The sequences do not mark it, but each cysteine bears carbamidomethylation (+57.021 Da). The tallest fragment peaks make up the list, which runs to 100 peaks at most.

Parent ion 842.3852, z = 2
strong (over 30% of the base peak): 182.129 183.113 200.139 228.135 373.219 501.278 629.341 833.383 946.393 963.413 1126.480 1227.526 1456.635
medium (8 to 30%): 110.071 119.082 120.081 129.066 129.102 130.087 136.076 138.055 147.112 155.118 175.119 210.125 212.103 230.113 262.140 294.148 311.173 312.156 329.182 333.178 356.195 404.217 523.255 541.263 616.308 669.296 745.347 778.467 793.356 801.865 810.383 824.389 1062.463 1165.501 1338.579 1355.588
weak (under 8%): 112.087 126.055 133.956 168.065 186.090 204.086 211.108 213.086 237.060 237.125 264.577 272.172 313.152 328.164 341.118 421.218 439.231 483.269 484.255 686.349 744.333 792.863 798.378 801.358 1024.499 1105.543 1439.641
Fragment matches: 175.119 -> y1; 373.219 -> y3; 501.278 -> y4; 616.308 -> y5; 745.347 -> y6; 963.413 -> y7; 1126.480 -> y8; 1227.526 -> y9; 1355.588 -> y10; 1456.635 -> y11; 228.135 -> b2; 329.182 -> b3; 356.195 -> y3-NH3; 483.269 -> y4-H2O; 484.255 -> y4-NH3; 946.393 -> y7-NH3; 669.296 -> y10-H2O^2; 210.125 -> b2-H2O; 211.108 -> b2-NH3; 311.173 -> b3-H2O; 312.156 -> b3-NH3; 439.231 -> b4-H2O; 541.263 -> b5-NH3; 200.139 -> a2; 833.383 -> parent-H2O^2; 212.103 -> internal TQ-H2O; 230.113 -> internal TQ; 112.087 -> imm. R-NH3; 136.076 -> imm. Y
Peptide matches:
1. QVTQTYW(+31.99)EDQPTR: 90%
Elemental formula: C72H106N20O27 | Share of listed intensity explained: 60% | Bonds covered: 10 of 12 | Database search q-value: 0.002 | Precursor neutral mass: 1682.756 Da

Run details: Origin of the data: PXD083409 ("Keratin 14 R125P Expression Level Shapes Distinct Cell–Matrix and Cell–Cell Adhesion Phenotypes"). The origin of the sample is Homo sapiens. The study asks how the expression level of the dominant keratin 14 R125P mutation, which causes epidermolysis bullosa simplex, reshapes the adhesome and matrisome. Integrin adhesion complexes were isolated from isogenic human keratinocyte lines expressing defined ratios of wild-type and mutant K14 and quantified by label-free spectral-count proteomics. Digestion was done with trypsin. Acquisition was done on Q Exactive HF.